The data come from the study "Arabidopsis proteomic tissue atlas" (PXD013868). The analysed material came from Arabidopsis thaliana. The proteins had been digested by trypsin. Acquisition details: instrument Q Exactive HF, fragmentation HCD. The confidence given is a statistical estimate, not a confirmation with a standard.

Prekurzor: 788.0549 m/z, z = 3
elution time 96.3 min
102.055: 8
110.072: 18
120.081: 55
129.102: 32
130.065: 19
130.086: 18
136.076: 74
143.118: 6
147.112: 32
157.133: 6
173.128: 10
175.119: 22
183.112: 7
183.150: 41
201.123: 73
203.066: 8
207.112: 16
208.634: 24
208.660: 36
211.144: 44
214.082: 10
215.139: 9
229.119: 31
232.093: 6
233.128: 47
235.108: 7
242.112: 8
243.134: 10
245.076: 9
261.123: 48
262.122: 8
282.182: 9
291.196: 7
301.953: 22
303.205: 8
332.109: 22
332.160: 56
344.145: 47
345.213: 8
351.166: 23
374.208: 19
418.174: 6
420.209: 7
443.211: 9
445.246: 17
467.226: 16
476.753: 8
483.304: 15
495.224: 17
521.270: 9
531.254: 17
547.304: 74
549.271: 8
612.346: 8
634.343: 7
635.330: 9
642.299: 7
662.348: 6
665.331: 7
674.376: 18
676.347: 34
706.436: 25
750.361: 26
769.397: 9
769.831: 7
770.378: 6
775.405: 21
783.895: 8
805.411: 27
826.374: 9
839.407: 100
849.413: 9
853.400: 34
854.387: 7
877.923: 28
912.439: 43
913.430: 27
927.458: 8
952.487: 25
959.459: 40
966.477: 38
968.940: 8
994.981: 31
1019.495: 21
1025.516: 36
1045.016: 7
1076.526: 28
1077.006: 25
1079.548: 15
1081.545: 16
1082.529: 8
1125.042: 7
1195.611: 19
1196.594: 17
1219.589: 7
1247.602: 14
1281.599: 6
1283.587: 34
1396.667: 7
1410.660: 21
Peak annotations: [(175.119, "y1 +R"), (547.304, "y4 +PM(ox)K"), (676.347, "y5 +E"), (839.407, "y6 +Y"), (420.209, "y6 2+"), (952.487, "y7 +I"), (476.753, "y7 2+"), (1081.545, "y8 +E"), (1283.587, "y10 +SD"), (642.299, "y10 2+"), (1396.667, "y11 +I"), (783.895, "y13 2+ +GL"), (849.413, "y14 2+ +M"), (877.923, "y15 2+ +G"), (959.459, "y16 2+ +Y"), (994.981, "y17 2+ +A"), (1076.526, "y18 2+ +Y"), (1125.042, "y19 2+ +P"), (750.361, "y19 3+"), (211.144, "b2 +IP"), (374.208, "b3 +Y"), (445.246, "b4 +A"), (665.331, "b6 +YG"), (853.400, "b8 +MG"), (966.477, "b9 +L"), (1079.548, "b10 +I"), (1281.599, "b12 +SD"), (1410.660, "b13 +E"), (483.304, "y4-CH4SO"), (612.346, "y5-CH4SO"), (775.405, "y6-CH4SO"), (1219.589, "y10-CH4SO"), (927.458, "y16-CH4SO 2+"), (183.150, "a2"), (332.109, "internal SDE"), (332.160, "internal PYA"), (495.224, "internal PYAY"), (102.055, "imm(E)"), (136.076, "imm(Y)")]
Hits:
- IPYAYGMGLISDEIYEPM(ox)KR (0.99)
PTMs: oxidation on M18
Mass error: +1.9 ppm
Share of listed intensity explained: 47%
Backbone bonds with an ion: 16 of 19
Precursor neutral mass: 2361.143 Da
Order not shown by the fragments: S11-D12, P17-K19